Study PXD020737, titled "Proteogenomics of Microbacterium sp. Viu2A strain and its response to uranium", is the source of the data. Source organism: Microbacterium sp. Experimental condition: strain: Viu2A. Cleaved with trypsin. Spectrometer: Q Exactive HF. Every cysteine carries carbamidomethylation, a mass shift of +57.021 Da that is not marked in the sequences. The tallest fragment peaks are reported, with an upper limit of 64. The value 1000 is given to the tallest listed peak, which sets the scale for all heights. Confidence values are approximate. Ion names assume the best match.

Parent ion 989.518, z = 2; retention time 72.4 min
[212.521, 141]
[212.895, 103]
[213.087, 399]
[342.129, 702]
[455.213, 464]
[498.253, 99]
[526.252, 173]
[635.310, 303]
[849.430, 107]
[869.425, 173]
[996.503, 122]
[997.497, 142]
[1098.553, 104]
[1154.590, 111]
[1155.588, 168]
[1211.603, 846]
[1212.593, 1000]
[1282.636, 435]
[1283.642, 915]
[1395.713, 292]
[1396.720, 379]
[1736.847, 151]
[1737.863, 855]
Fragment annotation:
- y6, 635.310
- y8, 849.430
- y9, 996.503
- y11, 1154.590
- y12, 1211.603
- y13, 1282.636
- y14, 1395.713
- y17, 1736.847
- internal PDE, 342.129
- internal PDEL, 455.213
- internal PDELA, 526.252
- y14 M+1, 1396.720
First choice: LKPDELAGGTFTLTNTGSR
Probability correct: 0.90
Mods: none
Formula: C85H140N24O30
Matched intensity: 50%
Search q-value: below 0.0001
Order not shown by the fragments: L1-K2, P3-E5, G9-T10, T12-L13, T14-R19